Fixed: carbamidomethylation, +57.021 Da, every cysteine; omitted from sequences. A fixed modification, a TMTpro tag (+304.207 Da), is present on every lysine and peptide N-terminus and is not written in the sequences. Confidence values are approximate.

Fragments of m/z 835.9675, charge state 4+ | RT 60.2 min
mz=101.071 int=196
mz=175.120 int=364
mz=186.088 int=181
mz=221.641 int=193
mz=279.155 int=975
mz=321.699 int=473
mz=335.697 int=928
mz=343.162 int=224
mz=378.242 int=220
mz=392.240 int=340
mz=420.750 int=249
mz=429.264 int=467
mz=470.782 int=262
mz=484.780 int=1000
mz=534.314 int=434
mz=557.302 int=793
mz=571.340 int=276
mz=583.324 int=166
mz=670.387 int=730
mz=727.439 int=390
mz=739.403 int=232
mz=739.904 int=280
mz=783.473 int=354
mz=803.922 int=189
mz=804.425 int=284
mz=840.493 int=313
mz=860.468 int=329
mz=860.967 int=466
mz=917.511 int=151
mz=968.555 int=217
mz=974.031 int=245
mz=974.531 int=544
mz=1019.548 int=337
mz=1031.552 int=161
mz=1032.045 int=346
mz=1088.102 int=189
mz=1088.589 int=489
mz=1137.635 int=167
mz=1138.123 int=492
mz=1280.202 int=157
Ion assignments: 175.120 (y1 +R), 571.340 (y4 +PLW), 727.439 (y5 +R), 739.403 (y12^2), 803.922 (y13^2 +E), 860.468 (y14^2 +L), 974.031 (y16^2 +NL), 1031.552 (y17^2 +D), 221.641 (b1^2 +H), 557.302 (b2 +D), 279.155 (b2^2), 670.387 (b3 +L), 335.697 (b3^2), 783.473 (b4 +I), 392.240 (b4^2), 840.493 (b5 +G), 420.750 (b5^2), 968.555 (b6 +Q), 484.780 (b6^2), 534.314 (b7^2 +V), 1019.548 (y8-NH3), 186.088 (int. GQ), 343.162 (int. LDN), 101.071 (Q immonium), 739.904 (y12^2+i), 804.425 (y13^2+i), 860.967 (y14^2+i), 974.531 (y16^2+i), 1032.045 (y17^2+i)
ID: HDLIGQVVLDNLLELAEQPPDRPLWR
Confidence: secure
Molecular formula: C145[13C]7H243N39[15N]2O43 | Monoisotopic mass: 3339.8264 Da | Precursor error: +4.3 ppm | Cleavages seen: 15 of 25 | Order taken from the database: V8-L9, N11-L12, L15-D21, P23-W25

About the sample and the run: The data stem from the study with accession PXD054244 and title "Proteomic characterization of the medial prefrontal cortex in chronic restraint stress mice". The sample is from Mus musculus. The protease here was trypsin. Instrument | Orbitrap Fusion Lumos.